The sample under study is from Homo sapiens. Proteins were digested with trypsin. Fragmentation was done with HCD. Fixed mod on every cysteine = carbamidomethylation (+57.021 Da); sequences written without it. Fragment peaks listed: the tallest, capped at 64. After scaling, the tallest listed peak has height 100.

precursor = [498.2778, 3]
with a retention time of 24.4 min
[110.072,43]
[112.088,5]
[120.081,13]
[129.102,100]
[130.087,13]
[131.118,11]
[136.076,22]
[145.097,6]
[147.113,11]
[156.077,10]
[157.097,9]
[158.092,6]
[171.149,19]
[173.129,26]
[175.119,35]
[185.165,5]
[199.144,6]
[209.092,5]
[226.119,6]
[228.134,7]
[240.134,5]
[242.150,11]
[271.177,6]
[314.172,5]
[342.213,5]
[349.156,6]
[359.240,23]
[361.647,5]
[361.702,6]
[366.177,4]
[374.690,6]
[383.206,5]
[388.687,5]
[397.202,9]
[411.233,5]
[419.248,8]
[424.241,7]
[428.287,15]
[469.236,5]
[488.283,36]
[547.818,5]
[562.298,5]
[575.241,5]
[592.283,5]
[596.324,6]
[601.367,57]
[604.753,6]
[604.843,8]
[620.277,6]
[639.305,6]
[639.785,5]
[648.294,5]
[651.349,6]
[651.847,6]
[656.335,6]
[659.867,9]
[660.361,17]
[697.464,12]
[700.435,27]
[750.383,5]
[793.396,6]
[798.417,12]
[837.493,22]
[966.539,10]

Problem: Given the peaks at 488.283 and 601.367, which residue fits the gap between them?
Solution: Peak-to-peak difference 113.084; matches leucine or isoleucine (L/I), residue mass 113.084.

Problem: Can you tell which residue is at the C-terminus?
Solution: Residue: arginine (R).

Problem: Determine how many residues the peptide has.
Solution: 12 residues long.

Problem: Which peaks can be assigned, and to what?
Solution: 175.119 is y1 +R, 359.240 is y3 +AL, 488.283 is y4 +E, 601.367 is y5 +I, 700.435 is y6 +V, 837.493 is y7 +H, 419.248 is y7++, 966.539 is y8 +E, 547.818 is y9++ +K, 604.843 is y10++ +N, 157.097 is b1 +(carb)-L, 656.335 is b5, 793.396 is b6 +H, 397.202 is b6++, 659.867 is b11++, 158.092 is y1-NH3, 271.177 is y2-NH3, 342.213 is y3-NH3, 596.324 is y10-NH3++, 660.361 is y11-NH3++, 639.305 is b5-NH3, 388.687 is b6-NH3++, 651.349 is b11-NH3++, 129.102 is a1, 314.172 is internal IEA, 366.177 is internal EHV, 110.072 is H immonium, 112.088 is R-NH3 immonium, 651.847 is b11-NH3++ isotope

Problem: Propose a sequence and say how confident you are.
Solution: (carb)-LQNKEHVIEALR [99%]

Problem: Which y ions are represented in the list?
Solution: y1, y3, y4, y5, y6, y7, y8, y9 and y10.

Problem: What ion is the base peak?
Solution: m/z 129.102 represents a1, namely the first residue (L), charge 1+, minus CO.

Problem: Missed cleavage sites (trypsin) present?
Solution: 1 altogether: after K4.

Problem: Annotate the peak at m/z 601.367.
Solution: It is y5 at m/z 601.367: the last 5 residues (IEALR), charge 1+.